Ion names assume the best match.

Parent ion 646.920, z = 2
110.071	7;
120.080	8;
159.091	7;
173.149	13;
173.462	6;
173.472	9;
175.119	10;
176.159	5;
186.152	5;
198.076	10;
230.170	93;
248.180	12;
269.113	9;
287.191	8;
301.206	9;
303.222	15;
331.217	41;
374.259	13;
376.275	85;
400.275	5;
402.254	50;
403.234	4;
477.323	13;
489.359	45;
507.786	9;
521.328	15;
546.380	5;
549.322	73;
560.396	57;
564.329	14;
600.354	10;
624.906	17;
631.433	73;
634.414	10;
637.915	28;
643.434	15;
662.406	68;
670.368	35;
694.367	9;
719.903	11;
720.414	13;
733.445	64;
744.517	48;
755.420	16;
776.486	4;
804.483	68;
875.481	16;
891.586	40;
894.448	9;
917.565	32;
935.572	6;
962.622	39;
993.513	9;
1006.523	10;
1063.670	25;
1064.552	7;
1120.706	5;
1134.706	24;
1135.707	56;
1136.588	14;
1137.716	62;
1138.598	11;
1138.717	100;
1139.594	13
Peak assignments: 120.080 [imm(F)], 230.170 [cleaved tag], 303.222 [a1+], 331.217 [b1+], 374.259 [a2+], 376.275 [y1+], 402.254 [b2+], 403.234 [int(AFLA)], 489.359 [y2+], 521.328 [a3+], 549.322 [b3+], 560.396 [y3+], 631.433 [y4+], 634.414 [a4+], 637.915 [precursor-H2O++], 662.406 [b4+], 733.445 [b5+], 744.517 [y5+], 776.486 [a6+], 804.483 [b6+], 891.586 [y6+], 917.565 [b7+], 962.622 [y7+]
First choice: [TMT6plex]-TAFLAAIK[TMT6plex]
Match confidence: 0.99
Modified residues: a TMT 6/10/11-plex tag on the N-terminus and a TMT 6/10/11-plex tag on K8
Elemental formula: C56[13C]8H107N11[15N]2O14
Theoretical neutral mass: 1291.8270 Da
Share of listed intensity explained: 60%
Backbone bonds with an ion: 7 of 7
Source protein: Trehalase (CTHT_0062430, G0SE50)
Position in protein: 381-388
Organism: Chaetomium thermophilum
Measured neutral mass: 1291.825 Da
Stretches of unproven order: none

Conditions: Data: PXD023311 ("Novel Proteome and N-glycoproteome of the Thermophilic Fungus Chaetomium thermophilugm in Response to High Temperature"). The sample was taken from Thermochaetoides thermophila. Proteins were proteolysed with trypsin. MS2 spectra: HCD, acquired on Q Exactive Plus.